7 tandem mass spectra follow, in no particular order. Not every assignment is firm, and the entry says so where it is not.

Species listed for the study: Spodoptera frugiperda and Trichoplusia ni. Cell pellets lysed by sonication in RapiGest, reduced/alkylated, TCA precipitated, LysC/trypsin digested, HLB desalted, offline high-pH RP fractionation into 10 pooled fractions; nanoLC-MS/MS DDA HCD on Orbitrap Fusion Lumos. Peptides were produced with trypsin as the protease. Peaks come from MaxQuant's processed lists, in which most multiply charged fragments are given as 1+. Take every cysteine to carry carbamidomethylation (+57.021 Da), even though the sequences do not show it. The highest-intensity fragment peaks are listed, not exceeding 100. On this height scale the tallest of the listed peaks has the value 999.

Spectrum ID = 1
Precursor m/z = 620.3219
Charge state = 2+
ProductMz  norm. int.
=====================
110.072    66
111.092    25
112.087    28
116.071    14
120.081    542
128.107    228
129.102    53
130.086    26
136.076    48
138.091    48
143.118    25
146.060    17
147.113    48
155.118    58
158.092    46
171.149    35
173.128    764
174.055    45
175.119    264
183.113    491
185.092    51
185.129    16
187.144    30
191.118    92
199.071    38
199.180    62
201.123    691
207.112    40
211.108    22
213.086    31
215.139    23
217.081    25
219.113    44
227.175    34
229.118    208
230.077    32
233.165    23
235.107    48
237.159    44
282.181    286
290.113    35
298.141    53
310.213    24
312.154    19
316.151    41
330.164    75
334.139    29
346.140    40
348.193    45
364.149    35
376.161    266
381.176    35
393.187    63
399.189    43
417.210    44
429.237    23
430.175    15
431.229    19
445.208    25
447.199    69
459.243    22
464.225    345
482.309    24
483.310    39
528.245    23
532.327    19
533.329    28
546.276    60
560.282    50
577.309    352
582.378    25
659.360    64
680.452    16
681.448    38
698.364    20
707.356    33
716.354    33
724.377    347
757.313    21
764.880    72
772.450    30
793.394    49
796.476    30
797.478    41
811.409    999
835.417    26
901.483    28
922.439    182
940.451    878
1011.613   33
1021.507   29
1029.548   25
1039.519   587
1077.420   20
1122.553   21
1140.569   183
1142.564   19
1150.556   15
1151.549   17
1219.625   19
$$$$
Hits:
- VTVESFLAW(+31.99)R (highly likely)
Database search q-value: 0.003
Measured neutral mass: 1238.629 Da
Stretches of unproven order: none
What each peak is: {"112.087": "immonium R-NH3", "120.081": "immonium F", "158.092": "y1-NH3", "173.128": "a2", "175.119": "y1", "183.113": "b2-H2O", "185.129": "int(LA)", "199.071": "int(ES-H2O)", "201.123": "b2", "207.112": "int(SF-CO)", "211.108": "int(VE-H2O)", "217.081": "int(ES)", "229.118": "int(VE)", "235.107": "int(SF)", "282.181": "b3-H2O", "290.113": "int(AW(+31.99))", "298.141": "int(VES-H2O)", "312.154": "int(TVE-H2O)", "316.151": "int(VES)", "330.164": "int(TVE)", "346.140": "int(ESF-H2O)", "348.193": "int(SFL)", "364.149": "int(ESF)", "376.161": "y2-NH3", "393.187": "y2", "429.237": "b4", "447.199": "y3-NH3", "464.225": "y3", "560.282": "y4-NH3", "577.309": "y4", "707.356": "y5-NH3", "724.377": "y5", "793.394": "y6-H2O", "811.409": "y6", "922.439": "y7-H2O", "940.451": "y7", "1021.507": "y8-H2O", "1039.519": "y8", "1122.553": "y9-H2O", "1140.569": "y9"}

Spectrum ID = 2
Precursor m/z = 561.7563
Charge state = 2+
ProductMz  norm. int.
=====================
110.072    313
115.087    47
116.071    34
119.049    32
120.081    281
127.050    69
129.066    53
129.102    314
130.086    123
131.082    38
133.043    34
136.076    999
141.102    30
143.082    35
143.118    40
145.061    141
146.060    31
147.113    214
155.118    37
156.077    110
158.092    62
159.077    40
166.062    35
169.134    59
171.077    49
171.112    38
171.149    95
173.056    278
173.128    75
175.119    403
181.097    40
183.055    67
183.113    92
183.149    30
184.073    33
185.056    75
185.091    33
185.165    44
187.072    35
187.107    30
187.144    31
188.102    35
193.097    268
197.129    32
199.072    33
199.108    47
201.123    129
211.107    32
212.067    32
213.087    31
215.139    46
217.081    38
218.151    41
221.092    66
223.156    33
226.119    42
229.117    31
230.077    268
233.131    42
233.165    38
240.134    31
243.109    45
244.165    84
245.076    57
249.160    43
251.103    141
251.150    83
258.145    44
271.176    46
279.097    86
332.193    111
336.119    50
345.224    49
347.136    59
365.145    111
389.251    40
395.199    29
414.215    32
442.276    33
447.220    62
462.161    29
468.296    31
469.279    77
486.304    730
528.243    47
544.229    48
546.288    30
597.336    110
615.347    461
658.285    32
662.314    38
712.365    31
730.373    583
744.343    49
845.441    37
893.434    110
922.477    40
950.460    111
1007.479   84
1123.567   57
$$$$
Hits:
- N(+0.98)GGYDEPTLR (almost certain)
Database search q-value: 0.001
Measured neutral mass: 1121.498 Da
Stretches of unproven order: T8-L9
What each peak is: {"136.076": "immonium Y", "145.061": "a2", "158.092": "y1-NH3", "171.112": "int(PT-CO)", "173.056": "b2", "175.119": "y1", "181.097": "int(PT-H2O)", "187.144": "int(TL-CO)", "193.097": "int(GY-CO)", "197.129": "int(TL-H2O)", "199.108": "int(PT)", "212.067": "b3-H2O", "215.139": "int(TL)", "217.081": "int(DE-CO)", "221.092": "int(GY)", "230.077": "b3", "245.076": "int(DE)", "251.103": "int(YD-CO)", "271.176": "y2-NH3", "279.097": "int(YD)", "336.119": "int(GYD)", "389.251": "y3", "447.220": "y7 2+", "468.296": "y4-H2O", "469.279": "y4-NH3", "486.304": "y4", "597.336": "y5-H2O", "615.347": "y5", "712.365": "y6-H2O", "730.373": "y6", "893.434": "y7", "950.460": "y8", "1007.479": "y9"}

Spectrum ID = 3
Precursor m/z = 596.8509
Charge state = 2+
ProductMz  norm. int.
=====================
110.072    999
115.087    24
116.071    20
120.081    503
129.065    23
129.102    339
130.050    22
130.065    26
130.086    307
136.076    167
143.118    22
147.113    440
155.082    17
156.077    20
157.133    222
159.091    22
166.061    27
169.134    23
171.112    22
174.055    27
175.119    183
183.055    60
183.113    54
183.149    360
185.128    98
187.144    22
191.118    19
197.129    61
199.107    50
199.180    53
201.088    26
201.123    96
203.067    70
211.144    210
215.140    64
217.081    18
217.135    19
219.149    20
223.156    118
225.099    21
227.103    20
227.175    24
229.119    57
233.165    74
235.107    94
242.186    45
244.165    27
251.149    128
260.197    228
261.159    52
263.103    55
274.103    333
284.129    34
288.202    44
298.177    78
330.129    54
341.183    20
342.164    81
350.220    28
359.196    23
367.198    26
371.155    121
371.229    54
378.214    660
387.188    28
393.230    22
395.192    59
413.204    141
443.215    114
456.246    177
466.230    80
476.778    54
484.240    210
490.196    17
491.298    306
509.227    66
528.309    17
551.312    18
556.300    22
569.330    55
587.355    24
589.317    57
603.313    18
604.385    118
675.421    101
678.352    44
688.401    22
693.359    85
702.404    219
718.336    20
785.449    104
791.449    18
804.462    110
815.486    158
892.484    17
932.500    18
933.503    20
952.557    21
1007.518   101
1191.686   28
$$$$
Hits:
- (+27.99)-LVHILAEEIK (highly likely)
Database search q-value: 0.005
Measured neutral mass: 1191.687 Da
Stretches of unproven order: L1-V2
What each peak is: {"110.072": "immonium H", "129.102": "y1-H2O", "130.086": "y1-NH3", "147.113": "y1", "242.186": "y2-H2O", "260.197": "y2", "330.129": "int(AEE)", "350.220": "a3", "371.229": "y3-H2O", "378.214": "b3", "443.215": "int(LAEE)", "476.778": "y8 2+", "491.298": "b4", "589.317": "y5", "604.385": "b5", "675.421": "b6", "702.404": "y6", "804.462": "b7", "815.486": "y7", "933.503": "b8"}

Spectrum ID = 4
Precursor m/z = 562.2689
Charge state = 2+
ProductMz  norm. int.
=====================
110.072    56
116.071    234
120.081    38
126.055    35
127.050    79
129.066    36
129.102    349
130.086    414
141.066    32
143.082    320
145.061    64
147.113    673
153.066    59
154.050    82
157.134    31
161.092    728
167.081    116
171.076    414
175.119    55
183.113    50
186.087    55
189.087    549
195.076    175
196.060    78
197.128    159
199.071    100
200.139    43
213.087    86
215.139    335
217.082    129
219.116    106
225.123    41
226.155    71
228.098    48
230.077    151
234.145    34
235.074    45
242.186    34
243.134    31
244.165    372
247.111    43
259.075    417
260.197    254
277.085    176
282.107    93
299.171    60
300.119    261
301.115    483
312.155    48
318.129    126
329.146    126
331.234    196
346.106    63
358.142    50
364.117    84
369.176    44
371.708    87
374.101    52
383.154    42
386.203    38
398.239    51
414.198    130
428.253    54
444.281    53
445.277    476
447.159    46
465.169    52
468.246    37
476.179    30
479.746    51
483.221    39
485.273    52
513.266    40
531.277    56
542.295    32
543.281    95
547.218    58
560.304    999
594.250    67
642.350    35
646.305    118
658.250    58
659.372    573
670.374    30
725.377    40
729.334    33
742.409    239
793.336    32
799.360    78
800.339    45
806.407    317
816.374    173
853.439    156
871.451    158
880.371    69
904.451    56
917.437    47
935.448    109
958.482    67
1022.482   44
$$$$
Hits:
- TSEM(+15.99)VN(+0.98)NAIK (highly likely)
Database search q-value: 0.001
From protein: Late histone H1-like (LOC118278895, A0A9R0DHV2)
Position in protein: 40-49
Species: Spodoptera frugiperda
Measured neutral mass: 1122.523 Da
Stretches of unproven order: none
What each peak is: {"129.102": "y1-H2O", "130.086": "y1-NH3", "147.113": "y1", "161.092": "a2", "171.076": "b2-H2O", "186.087": "int(NA)", "189.087": "b2", "199.071": "int(SE-H2O)", "217.082": "int(SE)", "219.116": "int(M(+15.99)V-CO)", "230.077": "int(N(+0.98)N)", "242.186": "y2-H2O", "247.111": "int(M(+15.99)V)", "259.075": "int(EM(+15.99)-H2O)", "260.197": "y2", "277.085": "int(EM(+15.99))", "299.171": "int(NAI)", "300.119": "b3-H2O", "301.115": "int(N(+0.98)NA)", "318.129": "b3", "329.146": "int(VN(+0.98)N)", "331.234": "y3", "346.106": "int(SEM(+15.99)-H2O)", "364.117": "int(SEM(+15.99))", "414.198": "int(N(+0.98)NAI)", "428.253": "y4-NH3", "445.277": "y4", "447.159": "b4-H2O", "465.169": "b4", "476.179": "int(M(+15.99)VN(+0.98)N)", "543.281": "y5-NH3", "560.304": "y5", "642.350": "y6-NH3", "659.372": "y6", "742.409": "y7-CH4SO", "800.339": "b8-CH4SO", "806.407": "y7", "871.451": "y8-CH4SO", "917.437": "y8-H2O", "935.448": "y8", "958.482": "y9-CH4SO", "1022.482": "y9"}

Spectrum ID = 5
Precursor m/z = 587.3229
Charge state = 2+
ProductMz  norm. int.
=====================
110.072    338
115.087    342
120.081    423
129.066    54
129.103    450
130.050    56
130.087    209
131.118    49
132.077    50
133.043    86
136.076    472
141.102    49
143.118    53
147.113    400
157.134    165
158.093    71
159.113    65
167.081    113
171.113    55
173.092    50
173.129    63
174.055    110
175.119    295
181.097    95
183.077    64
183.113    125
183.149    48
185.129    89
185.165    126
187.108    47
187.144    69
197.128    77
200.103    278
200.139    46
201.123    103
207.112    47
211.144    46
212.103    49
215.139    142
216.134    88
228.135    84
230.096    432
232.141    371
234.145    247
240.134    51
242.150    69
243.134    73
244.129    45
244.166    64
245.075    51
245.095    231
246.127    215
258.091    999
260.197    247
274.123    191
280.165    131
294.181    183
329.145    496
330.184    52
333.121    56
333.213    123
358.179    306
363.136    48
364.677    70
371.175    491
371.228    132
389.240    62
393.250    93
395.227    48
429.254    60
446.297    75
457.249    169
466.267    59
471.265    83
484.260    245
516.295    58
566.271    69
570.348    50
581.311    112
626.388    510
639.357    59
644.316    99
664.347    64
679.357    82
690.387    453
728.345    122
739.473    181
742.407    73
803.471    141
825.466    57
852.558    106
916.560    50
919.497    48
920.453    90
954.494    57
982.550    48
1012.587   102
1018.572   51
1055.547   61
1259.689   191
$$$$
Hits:
- PCILPM(+15.99)IVSK (almost certain)
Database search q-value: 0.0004
Measured neutral mass: 1172.631 Da
Stretches of unproven order: P1-C2
What each peak is: {"129.103": "y1-H2O", "130.087": "y1-NH3", "133.043": "immonium C(cam)", "147.113": "y1", "216.134": "y2-H2O", "230.096": "a2", "234.145": "y2", "258.091": "b2", "333.213": "y3", "358.179": "int(LPM(+15.99))", "371.175": "b3", "446.297": "y4", "457.249": "int(PM(+15.99)IV)", "471.265": "int(ILPM(+15.99))", "484.260": "b4", "581.311": "b5", "626.388": "y6-CH4SO", "664.347": "b6-CH4SO", "690.387": "y6", "728.345": "b6", "739.473": "y7-CH4SO", "803.471": "y7", "852.558": "y8-CH4SO", "916.560": "y8", "1012.587": "y9-CH4SO"}

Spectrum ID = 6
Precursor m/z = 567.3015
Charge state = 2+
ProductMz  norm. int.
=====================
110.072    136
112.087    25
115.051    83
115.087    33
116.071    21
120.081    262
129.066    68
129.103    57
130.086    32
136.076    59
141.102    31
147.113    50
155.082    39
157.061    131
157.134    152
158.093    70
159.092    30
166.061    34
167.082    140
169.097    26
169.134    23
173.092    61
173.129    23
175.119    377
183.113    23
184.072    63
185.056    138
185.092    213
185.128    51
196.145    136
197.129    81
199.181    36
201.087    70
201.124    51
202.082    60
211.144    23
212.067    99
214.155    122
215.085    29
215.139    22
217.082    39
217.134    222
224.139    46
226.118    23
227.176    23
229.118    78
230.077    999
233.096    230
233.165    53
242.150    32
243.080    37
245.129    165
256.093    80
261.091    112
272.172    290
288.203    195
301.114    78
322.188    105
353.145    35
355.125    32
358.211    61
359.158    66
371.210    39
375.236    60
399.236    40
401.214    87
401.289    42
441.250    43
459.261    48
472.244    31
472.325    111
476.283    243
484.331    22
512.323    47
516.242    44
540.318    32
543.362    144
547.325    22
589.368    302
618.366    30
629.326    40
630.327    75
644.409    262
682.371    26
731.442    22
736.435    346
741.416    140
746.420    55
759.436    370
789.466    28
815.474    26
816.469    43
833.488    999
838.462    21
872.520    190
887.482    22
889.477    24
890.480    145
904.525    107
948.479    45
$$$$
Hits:
- EMIDTAAILR with an M+1 precursor (about even)
- EMLDTAAILR with an M+1 precursor (about even)
Leucine and isoleucine cannot be told apart here.
Measured neutral mass: 1132.588 Da (M+1 peak)
What each peak is for the first candidate: {"112.087": "immonium R-NH3", "158.093": "y1-NH3", "175.119": "y1", "233.096": "a2", "243.080": "b2-H2O", "261.091": "b2", "288.203": "y2", "359.158": "int(DTAA)", "401.289": "y3", "472.325": "y4", "543.362": "y5", "644.409": "y6", "759.436": "y7", "872.520": "y8"}

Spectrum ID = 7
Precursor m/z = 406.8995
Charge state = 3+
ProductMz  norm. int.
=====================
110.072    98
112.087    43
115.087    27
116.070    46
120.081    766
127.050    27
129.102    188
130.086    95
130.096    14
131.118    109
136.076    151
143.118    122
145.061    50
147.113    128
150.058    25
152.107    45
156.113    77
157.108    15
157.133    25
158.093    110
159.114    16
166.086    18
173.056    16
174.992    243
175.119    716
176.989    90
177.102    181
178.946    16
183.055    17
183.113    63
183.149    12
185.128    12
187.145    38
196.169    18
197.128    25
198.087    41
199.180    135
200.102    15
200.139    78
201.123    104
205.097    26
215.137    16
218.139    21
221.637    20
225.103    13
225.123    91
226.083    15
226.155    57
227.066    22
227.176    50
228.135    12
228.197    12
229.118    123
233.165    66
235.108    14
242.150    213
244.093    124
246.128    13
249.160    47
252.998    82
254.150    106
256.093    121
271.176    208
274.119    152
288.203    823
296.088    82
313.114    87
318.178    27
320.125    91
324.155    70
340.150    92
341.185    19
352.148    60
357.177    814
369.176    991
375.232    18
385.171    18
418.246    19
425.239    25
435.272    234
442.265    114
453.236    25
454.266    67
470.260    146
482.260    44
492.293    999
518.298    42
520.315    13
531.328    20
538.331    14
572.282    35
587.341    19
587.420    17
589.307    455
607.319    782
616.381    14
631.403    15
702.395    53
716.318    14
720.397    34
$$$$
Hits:
- ALGVTGVEGIFR (highly likely)
- ALGVTGVEGFIR (less likely)
These differ by one swap of neighbours.
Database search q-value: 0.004
Measured neutral mass: 1217.677 Da
Stretches of unproven order: A1-L2, V4-T5, V7-E8, I10-F11
What each peak is for the first candidate: {"112.087": "immonium R-NH3", "120.081": "immonium F", "157.108": "y1-H2O", "157.133": "a2", "158.093": "y1-NH3", "175.119": "y1", "185.128": "b2", "218.139": "y3 2+", "242.150": "b3", "318.178": "int(GIF)", "418.246": "y3-NH3", "435.272": "y3", "442.265": "b5", "492.293": "y4", "702.395": "y6-H2O", "720.397": "y6"}